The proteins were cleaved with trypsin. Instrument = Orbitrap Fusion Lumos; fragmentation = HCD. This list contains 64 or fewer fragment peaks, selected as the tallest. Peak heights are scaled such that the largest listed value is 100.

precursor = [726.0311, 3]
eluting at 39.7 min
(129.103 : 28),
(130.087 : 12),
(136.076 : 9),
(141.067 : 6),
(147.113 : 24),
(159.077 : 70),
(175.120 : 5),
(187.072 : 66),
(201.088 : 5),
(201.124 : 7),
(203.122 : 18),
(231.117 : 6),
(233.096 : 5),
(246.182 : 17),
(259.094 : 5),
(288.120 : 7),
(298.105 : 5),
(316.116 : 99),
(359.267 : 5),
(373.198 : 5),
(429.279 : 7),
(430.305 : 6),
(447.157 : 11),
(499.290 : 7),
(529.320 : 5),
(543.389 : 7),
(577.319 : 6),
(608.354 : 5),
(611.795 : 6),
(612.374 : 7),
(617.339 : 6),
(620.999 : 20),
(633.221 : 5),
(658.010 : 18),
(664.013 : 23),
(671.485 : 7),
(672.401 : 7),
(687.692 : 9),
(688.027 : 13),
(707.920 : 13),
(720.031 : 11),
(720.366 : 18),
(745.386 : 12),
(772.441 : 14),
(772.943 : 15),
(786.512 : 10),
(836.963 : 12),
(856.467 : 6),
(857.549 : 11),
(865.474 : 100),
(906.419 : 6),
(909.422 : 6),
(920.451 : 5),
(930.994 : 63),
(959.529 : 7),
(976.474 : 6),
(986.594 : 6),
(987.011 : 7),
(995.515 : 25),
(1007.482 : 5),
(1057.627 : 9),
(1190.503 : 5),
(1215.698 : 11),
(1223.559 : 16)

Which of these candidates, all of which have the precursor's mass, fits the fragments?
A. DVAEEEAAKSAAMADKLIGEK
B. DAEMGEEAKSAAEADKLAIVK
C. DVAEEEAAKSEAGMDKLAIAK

Final answer: B, DAEMGEEAKSAAEADKLAIVK. Matches among the b and y ions: 2 for A, 27 for B and 2 for C.

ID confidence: 0.99
Fragment assignments: 147.113 y1+; 246.182 y2+; 359.267 y3+; 430.305 y4+; 543.389 y5+; 671.485 y6+; 786.512 y7+; 857.549 y8+; 429.279 y8++; 986.594 y9+; 1057.627 y10+; 529.320 y10++; 1215.698 y12+; 608.354 y12++; 672.401 y13++; 707.920 y14++; 772.441 y15++; 836.963 y16++; 865.474 y17++; 930.994 y18++; 620.999 y18+++; 995.515 y19++; 664.013 y19+++; 687.692 y20+++; 187.072 b2+; 316.116 b3+; 447.157 b4+; 633.221 b6+; 1190.503 b12+; 909.422 b18++; 129.103 y1-H2O+; 130.087 y1-NH3+; 856.467 y17-H2O++; 987.011 y19-NH3++; 298.105 b3-H2O+; 159.077 a2+; 288.120 a3+; 720.031 prec-H2O+++; 720.366 prec-NH3+++; 201.088 internal AE; 259.094 internal EE; 688.027 y20+++ isotope; 772.943 y15++ isotope